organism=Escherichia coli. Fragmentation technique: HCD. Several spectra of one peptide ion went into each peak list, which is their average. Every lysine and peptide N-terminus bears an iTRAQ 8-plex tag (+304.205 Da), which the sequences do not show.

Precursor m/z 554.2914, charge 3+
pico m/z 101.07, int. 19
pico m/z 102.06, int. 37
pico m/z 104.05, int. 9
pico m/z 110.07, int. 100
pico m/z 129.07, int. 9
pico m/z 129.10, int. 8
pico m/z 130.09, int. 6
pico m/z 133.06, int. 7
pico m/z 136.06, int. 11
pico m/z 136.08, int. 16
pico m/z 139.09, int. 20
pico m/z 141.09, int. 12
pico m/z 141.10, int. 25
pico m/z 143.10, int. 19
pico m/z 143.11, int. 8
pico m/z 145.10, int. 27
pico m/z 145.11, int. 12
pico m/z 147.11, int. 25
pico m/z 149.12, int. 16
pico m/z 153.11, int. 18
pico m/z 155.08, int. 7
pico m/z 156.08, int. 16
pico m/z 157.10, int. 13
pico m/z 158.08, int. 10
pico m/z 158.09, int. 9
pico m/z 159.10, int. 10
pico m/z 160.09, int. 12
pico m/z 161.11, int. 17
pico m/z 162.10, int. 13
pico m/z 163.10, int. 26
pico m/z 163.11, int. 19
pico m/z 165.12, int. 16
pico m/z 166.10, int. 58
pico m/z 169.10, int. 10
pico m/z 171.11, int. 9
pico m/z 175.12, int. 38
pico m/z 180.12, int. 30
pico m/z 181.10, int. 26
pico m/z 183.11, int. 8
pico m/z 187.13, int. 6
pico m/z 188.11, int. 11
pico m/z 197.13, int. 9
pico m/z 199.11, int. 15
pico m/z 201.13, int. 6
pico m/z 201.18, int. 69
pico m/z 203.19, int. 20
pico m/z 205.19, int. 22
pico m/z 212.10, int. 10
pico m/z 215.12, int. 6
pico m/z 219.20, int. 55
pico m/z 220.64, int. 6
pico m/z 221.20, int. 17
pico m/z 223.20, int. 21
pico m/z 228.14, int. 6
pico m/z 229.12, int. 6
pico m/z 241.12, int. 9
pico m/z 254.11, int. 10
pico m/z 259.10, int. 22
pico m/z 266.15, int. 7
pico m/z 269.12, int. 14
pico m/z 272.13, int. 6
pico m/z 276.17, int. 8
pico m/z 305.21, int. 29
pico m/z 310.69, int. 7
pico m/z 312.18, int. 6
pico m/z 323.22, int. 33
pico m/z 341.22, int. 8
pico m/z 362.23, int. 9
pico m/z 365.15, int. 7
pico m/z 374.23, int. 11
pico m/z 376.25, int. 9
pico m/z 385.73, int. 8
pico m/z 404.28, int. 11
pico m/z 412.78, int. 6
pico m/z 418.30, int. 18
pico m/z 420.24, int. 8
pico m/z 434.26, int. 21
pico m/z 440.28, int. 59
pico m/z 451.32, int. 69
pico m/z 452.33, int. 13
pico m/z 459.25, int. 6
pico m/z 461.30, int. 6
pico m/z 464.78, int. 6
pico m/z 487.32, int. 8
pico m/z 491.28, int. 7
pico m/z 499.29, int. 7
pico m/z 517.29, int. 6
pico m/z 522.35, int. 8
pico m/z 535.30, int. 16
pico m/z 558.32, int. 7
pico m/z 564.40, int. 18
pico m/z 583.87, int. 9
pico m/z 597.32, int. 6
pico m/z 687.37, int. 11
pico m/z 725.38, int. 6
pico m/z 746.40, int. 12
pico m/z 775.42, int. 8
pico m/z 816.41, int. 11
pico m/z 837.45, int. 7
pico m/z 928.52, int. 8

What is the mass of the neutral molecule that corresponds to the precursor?
1659.852 Da = 3 × (m/z − 1.00728).

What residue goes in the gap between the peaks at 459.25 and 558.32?
Measured gap 99.07 versus residue mass 99.07: a match to valine (V).

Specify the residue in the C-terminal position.
Arginine (R).

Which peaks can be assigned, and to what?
{"175.12": "y1", "312.18": "y2", "459.25": "y3", "558.32": "y4", "687.37": "y5", "816.41": "y6", "434.26": "b1", "535.30": "b2", "746.40": "b4", "158.09": "y1-NH3", "517.29": "b2-H2O", "102.06": "immonium E", "110.07": "immonium H", "305.21": "whole tag"}

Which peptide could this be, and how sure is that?
ETPNVEEVFHR
Match confidence: 99%

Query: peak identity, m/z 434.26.
The signal at m/z 434.26 corresponds to b1, namely the first residue (E), charge 1+.

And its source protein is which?
Low affinity potassium transport system protein Kup (kup, P63183), residues 544 to 554.

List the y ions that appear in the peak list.
y1, y2, y3, y4, y5 and y6.

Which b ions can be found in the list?
b1, b2 and b4.